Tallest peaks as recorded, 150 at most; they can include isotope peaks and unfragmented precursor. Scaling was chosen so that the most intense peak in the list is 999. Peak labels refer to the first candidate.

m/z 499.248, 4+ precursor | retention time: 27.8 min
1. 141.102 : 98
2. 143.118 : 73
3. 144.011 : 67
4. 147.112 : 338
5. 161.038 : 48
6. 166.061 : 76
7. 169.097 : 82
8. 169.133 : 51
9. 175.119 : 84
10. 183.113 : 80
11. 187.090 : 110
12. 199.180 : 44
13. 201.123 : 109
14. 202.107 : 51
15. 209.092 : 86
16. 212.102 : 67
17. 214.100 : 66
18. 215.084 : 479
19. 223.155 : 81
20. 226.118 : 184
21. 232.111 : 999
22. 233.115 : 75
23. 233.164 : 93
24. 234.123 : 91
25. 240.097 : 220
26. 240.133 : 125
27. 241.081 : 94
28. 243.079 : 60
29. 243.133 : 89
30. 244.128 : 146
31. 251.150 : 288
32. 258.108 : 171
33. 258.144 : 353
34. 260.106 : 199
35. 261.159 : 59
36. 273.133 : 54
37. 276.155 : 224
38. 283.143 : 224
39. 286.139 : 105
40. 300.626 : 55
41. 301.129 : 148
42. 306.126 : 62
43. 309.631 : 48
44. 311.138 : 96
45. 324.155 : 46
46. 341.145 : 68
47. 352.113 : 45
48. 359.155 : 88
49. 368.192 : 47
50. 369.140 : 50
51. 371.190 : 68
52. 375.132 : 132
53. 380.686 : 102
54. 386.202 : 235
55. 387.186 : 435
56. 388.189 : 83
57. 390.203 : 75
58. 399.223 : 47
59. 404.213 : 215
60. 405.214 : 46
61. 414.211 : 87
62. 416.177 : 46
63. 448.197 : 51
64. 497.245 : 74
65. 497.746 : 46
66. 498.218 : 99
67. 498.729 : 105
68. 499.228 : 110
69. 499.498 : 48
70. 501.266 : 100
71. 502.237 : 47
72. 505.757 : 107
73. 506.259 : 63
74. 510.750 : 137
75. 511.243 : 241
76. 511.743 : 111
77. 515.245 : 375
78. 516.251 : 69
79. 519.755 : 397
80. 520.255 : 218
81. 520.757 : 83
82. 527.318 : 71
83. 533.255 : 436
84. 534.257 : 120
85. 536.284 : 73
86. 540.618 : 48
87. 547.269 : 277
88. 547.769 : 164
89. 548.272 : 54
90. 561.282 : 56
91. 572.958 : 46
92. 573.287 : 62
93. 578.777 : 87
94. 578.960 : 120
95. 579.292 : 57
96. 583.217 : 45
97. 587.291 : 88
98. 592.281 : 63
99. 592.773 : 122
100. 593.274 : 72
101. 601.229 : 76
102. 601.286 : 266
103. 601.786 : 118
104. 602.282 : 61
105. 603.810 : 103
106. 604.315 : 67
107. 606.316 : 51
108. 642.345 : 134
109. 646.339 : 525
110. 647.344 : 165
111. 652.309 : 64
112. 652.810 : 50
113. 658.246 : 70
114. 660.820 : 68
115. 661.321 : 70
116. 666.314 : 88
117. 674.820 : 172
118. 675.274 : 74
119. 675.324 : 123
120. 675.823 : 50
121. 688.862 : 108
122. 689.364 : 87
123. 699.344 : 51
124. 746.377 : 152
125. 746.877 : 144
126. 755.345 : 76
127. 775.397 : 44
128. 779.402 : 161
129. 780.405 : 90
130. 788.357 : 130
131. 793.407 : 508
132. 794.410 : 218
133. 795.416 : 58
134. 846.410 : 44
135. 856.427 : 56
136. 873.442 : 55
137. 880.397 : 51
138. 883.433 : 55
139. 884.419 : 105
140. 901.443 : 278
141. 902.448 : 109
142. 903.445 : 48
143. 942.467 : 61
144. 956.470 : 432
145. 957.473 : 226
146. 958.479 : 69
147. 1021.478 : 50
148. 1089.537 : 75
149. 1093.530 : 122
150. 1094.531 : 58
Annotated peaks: 147.112 is y1 +K | 276.155 is y2 +E | 404.213 is y3 +Q | 533.255 is y4 +E | 646.339 is y5 +L | 793.407 is y6 +F | 956.470 is y7 +Y | 1093.530 is y8 +H | 547.269 is y8^2 | 603.810 is y9^2 +L | 688.862 is y11^2 +GI | 746.377 is y12^2 +D | 540.618 is y13^3 +K | 578.960 is y14^3 +D | 260.106 is b2 +C(cam)V | 375.132 is b3 +D | 309.631 is b5^2 +KD | 675.274 is b6 +G | 788.357 is b7 +I | 901.443 is b8 +L | 519.755 is b9^2 +H | 601.286 is b10^2 +Y | 674.820 is b11^2 +F | 258.144 is y2-18 | 386.202 is y3-18 | 387.186 is y3-17 | 515.245 is y4-18 | 775.397 is y6-18 | 601.229 is b5-17 | 300.626 is b5-18^2 | 658.246 is b6-17 | 883.433 is b8-18 | 884.419 is b8-17 | 1021.478 is b9-17 | 510.750 is b9-18^2 | 511.243 is b9-17^2 | 592.281 is b10-18^2 | 592.773 is b10-17^2 | 232.111 is a2 | 873.442 is a8 | 223.155 is internal-LH-28 | 233.164 is internal-FL-28 | 240.097 is internal-EQ-18 | 243.133 is internal-LE | 244.128 is internal-DK | 251.150 is internal-LH | 258.108 is internal-EQ | 261.159 is internal-FL | 273.133 is internal-HY-28 | 283.143 is internal-YF-28 | 286.139 is internal-DGI | 301.129 is internal-HY | 311.138 is internal-YF | 359.155 is internal-DKD | 371.190 is internal-LEQ | 390.203 is internal-FLE | 399.223 is internal-DGIL | 414.211 is internal-LHY | 416.177 is internal-DKDG | 448.197 is internal-HYF | 561.282 is internal-LHYF | 233.115 is a2 13C | 388.189 is y3-17 13C | 405.214 is y3 13C | 511.743 is b9-17^2 13C | 516.251 is y4-18 13C | 520.255 is b9^2 13C | 520.757 is b9^2 13C2 | 534.257 is y4 13C | 547.769 is y8^2 13C | 548.272 is y8^2 13C2 | 579.292 is y14^3 13C | 593.274 is b10-17^2 13C | 601.786 is b10^2 13C | 602.282 is b10^2 13C2 | 604.315 is y9^2 13C | 647.344 is y5 13C | 675.324 is b11^2 13C | 675.823 is b11^2 13C2 | 689.364 is y11^2 13C | 746.877 is y12^2 13C | 794.410 is y6 13C | 795.416 is y6 13C2 | 902.448 is b8 13C | 903.445 is b8 13C2 | 957.473 is y7 13C | 958.479 is y7 13C2 | 1094.531 is y8 13C
Best candidate: C(cam)VDKDGILHYFLEQEK, 99%
Mods: carbamidomethylation on C1
Monoisotopic mass: 1992.9615 Da
Intensity explained: 73%
Bond coverage: 14 of 15
Measured neutral mass: 1992.963 Da

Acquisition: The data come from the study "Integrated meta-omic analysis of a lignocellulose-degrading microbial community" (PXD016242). Sample conditions: organism: SEM1b microbial consortium (Ruminiclostridium thermocellum, Coprothermobacter proteolyticus, Methanothermobacter thermautotrophicus and others); material: cells from culture; medium: spruce cellulose medium; time: 18 h. The proteins were cleaved with trypsin. Peptides were fragmented with HCD and the spectra were recorded on Q Exactive.